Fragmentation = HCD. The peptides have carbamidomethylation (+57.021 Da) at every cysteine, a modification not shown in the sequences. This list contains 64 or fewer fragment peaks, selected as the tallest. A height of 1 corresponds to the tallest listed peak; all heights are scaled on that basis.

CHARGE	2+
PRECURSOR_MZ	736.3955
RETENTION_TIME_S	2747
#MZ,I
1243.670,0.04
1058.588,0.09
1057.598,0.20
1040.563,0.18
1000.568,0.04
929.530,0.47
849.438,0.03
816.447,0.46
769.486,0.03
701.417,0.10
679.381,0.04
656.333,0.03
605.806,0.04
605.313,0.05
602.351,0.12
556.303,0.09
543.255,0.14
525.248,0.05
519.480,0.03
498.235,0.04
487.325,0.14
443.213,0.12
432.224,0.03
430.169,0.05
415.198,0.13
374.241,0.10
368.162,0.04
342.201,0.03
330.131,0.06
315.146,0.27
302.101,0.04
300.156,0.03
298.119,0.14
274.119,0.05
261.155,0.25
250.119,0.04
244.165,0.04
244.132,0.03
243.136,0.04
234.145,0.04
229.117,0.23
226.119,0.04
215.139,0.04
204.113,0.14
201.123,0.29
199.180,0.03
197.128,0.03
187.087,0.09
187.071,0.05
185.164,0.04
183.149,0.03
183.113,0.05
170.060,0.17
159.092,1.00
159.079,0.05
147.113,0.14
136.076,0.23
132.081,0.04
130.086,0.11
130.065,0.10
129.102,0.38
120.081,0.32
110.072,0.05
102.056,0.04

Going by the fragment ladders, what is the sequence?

The precursor ion (m/z 736.3955, charge 2+) has a neutral mass of 1470.776 Da.

y ions in order from the C-terminus, measured from water plus a proton (19.018):
y1 147.113: +128.095 = K
y2 261.155: +114.042 = N
y3 374.241: +113.086 = L/I
y4 487.325: +113.084 = L/I
y5 602.351: +115.026 = D
y6 701.417: +99.066 = V
y7 816.447: +115.030 = D
y8 929.530: +113.083 = L/I
y9 1057.598: +128.068 = Q
y10 1243.670: +186.072 = W
Remainder from the last y ion to MH+: 228.11 = a gap, perhaps D + L/I, or E + V

b series, read from the N-terminus, starting from a proton (1.007):
b2 229.117: +228.110 = a gap, perhaps D + L/I, or E + V, or M + P
b3 415.198: +186.081 = W
b4 543.255: +128.057 = Q
b5 656.333: +113.078 = L/I

Partial sequence: (228.110 Da)WQLDVDLLNK. Each L may be isoleucine.

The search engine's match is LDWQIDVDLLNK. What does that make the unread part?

228.110 = LD (calculated 228.111)
The whole peptide comes to 1470.772 Da, against 1470.776 measured.

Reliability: 99%
Interpreted peaks: 159.09 -> imm. W; 929.53 -> y8; 816.45 -> y7; 129.10 -> y1-H2O; 201.12 -> a2; 315.15 -> internal WQ; 261.16 -> y2; 229.12 -> b2; 1057.60 -> y9; 1040.56 -> y9-NH3; 487.33 -> y4; 147.11 -> y1; 543.26 -> b4; 415.20 -> b3; 443.21 -> internal IDVD; 602.35 -> y5; 130.09 -> y1-NH3; 374.24 -> y3; 701.42 -> y6; 330.13 -> internal DVD; 430.17 -> internal DWQ; 525.25 -> b4-H2O; 1243.67 -> y10; 342.20 -> internal DLL; 244.13 -> y2-NH3; 656.33 -> b5